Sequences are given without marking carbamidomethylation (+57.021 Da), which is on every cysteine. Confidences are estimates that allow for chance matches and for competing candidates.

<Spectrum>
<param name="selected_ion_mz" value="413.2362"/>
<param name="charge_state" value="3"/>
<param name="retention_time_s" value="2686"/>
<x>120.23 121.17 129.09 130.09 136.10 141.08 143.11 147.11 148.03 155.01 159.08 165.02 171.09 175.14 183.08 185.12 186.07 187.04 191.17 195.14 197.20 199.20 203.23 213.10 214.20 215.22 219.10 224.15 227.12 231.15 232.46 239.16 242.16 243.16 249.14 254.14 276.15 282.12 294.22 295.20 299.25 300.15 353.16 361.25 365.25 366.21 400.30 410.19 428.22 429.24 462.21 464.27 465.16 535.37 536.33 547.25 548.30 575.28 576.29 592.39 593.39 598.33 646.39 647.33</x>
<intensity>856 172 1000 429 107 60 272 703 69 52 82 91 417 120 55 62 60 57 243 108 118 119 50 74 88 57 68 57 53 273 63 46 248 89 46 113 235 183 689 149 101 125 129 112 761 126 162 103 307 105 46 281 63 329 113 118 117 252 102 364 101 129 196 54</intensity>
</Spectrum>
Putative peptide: KIGEFQAVAFK
Reliability: 99%
Modifications: none | Theoretical neutral mass: 1236.6867 Da | Intensity explained: 56% | Cleavages seen: 9 of 10 | Protein match: Acyl-CoA dehydrogenase (MSMEG_0531, A0QPV4) | Residues: 293-303 | Neutral mass: 1236.687 Da
Ion assignments:
y1-H2O 129.09
imm F 120.23
y3 365.25
y1 147.11
y2 294.22
y5 535.37
b4 428.22
y4 464.27
b5 575.28
b2 242.16
y2-H2O 276.15
y6-NH3 646.39
y3 iso1 366.21
y5 iso1 536.33
b4 iso1 429.24
b4-H2O 410.19
b5 iso1 576.29
b3 299.25
a2 214.20
y4 iso1 465.16
b2-H2O 224.15
y3 2+ 183.08
y6-NH3 iso1 647.33

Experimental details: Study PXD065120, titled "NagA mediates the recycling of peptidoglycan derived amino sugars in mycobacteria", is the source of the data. Sample organism: Mycolicibacterium smegmatis. Sample conditions: material: whole cells; medium: Middlebrook 7H9; time: mid-exponential phase (OD600 0.8); genotype: nagA deletion mutant. The protease here was trypsin. Acquisition instrument: Orbitrap Fusion. Fragment tolerance: 0.5 m/z.